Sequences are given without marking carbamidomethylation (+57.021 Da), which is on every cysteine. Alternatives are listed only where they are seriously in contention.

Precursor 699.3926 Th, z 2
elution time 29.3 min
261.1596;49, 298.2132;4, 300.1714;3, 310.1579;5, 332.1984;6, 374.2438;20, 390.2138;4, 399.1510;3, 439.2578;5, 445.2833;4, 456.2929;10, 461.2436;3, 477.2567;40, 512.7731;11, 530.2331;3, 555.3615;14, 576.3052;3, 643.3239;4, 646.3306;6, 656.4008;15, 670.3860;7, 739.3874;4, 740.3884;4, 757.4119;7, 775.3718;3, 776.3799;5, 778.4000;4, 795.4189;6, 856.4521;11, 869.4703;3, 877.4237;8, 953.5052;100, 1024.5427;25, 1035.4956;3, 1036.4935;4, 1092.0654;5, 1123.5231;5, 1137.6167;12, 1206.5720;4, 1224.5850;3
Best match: FLIAPGEDVPALR
Posterior probability: 99%
PTMs: none
Error: -0.6 ppm
Backbone bonds with an ion: 7 of 12
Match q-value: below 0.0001
Residues the ladder does not order: F1-L2, G6-E7, P10-R13
Fragment matches: 261.16 = b2+; 298.21 = LIA internal; 374.24 = b3+; 399.15 = PGED internal; 445.28 = b4+; 456.29 = y4+; 477.26 = y9++; 512.77 = y10++; 555.36 = y5+; 670.39 = y6+; 856.45 = y8+; 953.51 = y9+; 1024.54 = y10+; 1137.62 = y11+

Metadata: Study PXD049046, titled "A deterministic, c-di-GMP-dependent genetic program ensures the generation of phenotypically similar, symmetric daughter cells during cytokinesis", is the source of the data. This sample is of Myxococcus xanthus origin. Experimental condition: material: cells; treatment: biotin 100 µM and cephalexin 35 µg/ml; time: 4 h; medium: 1% CTT liquid medium; extract: streptavidin enrichment of biotinylated proteins, on-bead tryptic digest. enzyme=trypsin. Mass spectrometer Orbitrap Exploris 480, fragmentation HCD.